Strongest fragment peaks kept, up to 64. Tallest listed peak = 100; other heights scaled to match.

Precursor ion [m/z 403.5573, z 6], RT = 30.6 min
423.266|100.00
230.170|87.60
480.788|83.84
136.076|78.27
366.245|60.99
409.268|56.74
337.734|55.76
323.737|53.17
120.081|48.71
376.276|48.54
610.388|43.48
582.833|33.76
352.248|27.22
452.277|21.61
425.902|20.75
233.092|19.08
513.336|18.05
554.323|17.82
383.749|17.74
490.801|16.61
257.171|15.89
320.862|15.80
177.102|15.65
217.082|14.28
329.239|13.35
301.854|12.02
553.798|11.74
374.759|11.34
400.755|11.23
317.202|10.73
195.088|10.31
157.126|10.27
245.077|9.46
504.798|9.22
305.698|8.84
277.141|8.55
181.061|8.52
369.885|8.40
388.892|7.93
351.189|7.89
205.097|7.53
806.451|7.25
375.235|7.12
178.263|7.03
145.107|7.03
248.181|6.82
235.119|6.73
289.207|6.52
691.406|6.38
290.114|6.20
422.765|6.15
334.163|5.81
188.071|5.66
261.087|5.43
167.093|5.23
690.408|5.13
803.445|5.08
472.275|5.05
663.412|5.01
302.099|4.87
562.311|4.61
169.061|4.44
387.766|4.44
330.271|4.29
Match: (tmt)-SK(tmt)GNYDEGFGHRPHK(tmt)
How sure: confident
Modified residues: a TMT 6/10/11-plex tag on the N-terminus, a TMT 6/10/11-plex tag on K2 and a TMT 6/10/11-plex tag on K15; Molecular formula: C99[13C]12H169N28[15N]3O29; Theoretical neutral mass: 2415.3016 Da; Protein match: LIM domain and actin binding 1 (Lima1, G3HX69); Neutral mass: 2415.300 Da
Annotation: immonium F (120.081) | immonium Y (136.076) | int. GH-CO (167.093) | int. GF-CO (177.102) | int. GH (195.088) | int. GF (205.097) | int. DE-CO (217.082) | whole tag (230.170) | int. PH (235.119) | int. DE (245.077) | y(2)++ (257.171) | a(1) (289.207) | y(5)+++ (301.854) | int. DEG (302.099) | y(3)++ (305.698) | b(1) (317.202) | y(6)+++ (320.862) | b(2)++ (337.734) | int. GHR (351.189) | b(3)++ (366.245) | y(7)+++ (369.885) | y(4)-NH3++ (375.235) | y(1) (376.276) | y(4)++ (383.749) | y(8)+++ (388.892) | b(4)++ (423.266) | y(5)++ (452.277) | y(6)-NH3++ (472.275) | y(6)++ (480.788) | b(5)++ (504.798) | y(2) (513.336) | b(6)-NH3++ (553.798) | y(7)++ (554.323) | b(6)++ (562.311) | y(8)++ (582.833) | y(3) (610.388)

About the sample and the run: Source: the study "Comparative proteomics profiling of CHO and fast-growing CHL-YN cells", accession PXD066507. The biological source of the sample is Cricetulus griseus. Sample conditions: tmt channels: CHO-K1-IgG cells, CHL-YN-IgG cells, lung tissue (triplicates); fraction: 12. The sample was digested using trypsin. MS/MS on Orbitrap Fusion Lumos, fragmentation by HCD.